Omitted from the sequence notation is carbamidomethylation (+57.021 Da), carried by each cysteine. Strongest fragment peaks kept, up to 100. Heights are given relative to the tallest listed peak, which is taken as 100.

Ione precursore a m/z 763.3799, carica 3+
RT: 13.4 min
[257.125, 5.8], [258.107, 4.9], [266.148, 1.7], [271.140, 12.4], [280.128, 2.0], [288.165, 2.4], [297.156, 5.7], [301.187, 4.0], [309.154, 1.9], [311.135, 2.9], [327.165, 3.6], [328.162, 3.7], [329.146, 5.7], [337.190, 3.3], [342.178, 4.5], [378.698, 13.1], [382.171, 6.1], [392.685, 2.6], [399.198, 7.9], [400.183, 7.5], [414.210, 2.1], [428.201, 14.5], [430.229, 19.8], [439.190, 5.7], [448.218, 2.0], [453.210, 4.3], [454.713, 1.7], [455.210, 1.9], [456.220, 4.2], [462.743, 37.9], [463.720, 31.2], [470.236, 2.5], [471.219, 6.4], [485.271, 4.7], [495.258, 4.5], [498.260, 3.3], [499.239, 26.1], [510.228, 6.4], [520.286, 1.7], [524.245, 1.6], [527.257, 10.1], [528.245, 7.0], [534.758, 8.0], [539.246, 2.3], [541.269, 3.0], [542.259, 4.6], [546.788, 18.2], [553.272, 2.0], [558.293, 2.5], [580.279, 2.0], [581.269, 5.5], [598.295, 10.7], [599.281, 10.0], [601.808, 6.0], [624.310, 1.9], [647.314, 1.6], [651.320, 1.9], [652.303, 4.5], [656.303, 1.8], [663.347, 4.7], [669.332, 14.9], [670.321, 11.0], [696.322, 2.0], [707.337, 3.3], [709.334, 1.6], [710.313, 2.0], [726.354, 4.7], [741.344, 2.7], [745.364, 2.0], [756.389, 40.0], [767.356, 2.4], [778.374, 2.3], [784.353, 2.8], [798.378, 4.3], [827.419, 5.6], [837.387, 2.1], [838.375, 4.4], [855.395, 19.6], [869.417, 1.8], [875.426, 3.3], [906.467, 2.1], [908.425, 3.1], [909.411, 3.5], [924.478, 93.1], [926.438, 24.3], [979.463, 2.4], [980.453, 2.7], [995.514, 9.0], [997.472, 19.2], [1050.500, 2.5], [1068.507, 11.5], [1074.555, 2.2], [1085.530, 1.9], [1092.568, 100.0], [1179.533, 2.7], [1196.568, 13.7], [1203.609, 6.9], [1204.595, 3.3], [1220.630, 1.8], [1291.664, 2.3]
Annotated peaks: 257.125 int QQ; 258.107 int AGE; 266.148 int PAP; 271.140 b3; 297.156 int AQP; 309.154 int PTQ-H2O; 327.165 int PTQ; 328.162 int AQQ; 329.146 int AAGE; 342.178 int AAAQ; 378.698 y7²⁺; 382.171 b4-NH3; 399.198 b4; 430.229 y4; 439.190 b5-NH3; 456.220 b5; 462.743 y9²⁺; 495.258 int PAPTQ; 498.260 y10²⁺; 510.228 b6-NH3; 527.257 b6; 539.246 int PTQPD; 546.788 y11²⁺; 558.293 y5; 580.279 b7-H2O; 581.269 b7-NH3; 598.295 b7; 601.808 y12-H2O²⁺; 651.320 b8-H2O; 652.303 b8-NH3; 669.332 b8; 726.354 b9; 756.389 y7; 827.419 y8; 837.387 b10-H2O; 838.375 b10-NH3; 855.395 b10; 906.467 y9-H2O; 908.425 b11-H2O; 909.411 b11-NH3; 924.478 y9; 926.438 b11; 979.463 b12-H2O; 995.514 y10; 997.472 b12; 1050.500 b13-H2O; 1068.507 b13; 1074.555 y11-H2O; 1092.568 y11; 1179.533 b14-NH3; 1196.568 b14; 1203.609 y12-NH3; 1220.630 y12; 1291.664 y13
Likeliest peptide: AAQQGAAAGEAAAQPAPAPTQPDAK, 99%
Formula: C96H154N30O35
Calculated monoisotopic mass: 2287.1193 Da
Bonds covered: 18 of 24
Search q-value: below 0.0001
Protein: Polyribonucleotide nucleotidyltransferase (pnp, Q1DAM1)
Species: Myxococcus xanthus
Precursor neutral mass: 2287.118 Da
Residues whose order the peaks leave open: A1-Q3, P19-T20, P22-K25

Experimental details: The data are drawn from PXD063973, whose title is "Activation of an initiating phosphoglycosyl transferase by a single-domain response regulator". The origin of the sample is Myxococcus xanthus DK 1622. Recorded for this sample: strain: DK1622 background; material: cells. Peptides were generated by digestion with trypsin. Instrument: Orbitrap Exploris 480; fragmentation: HCD.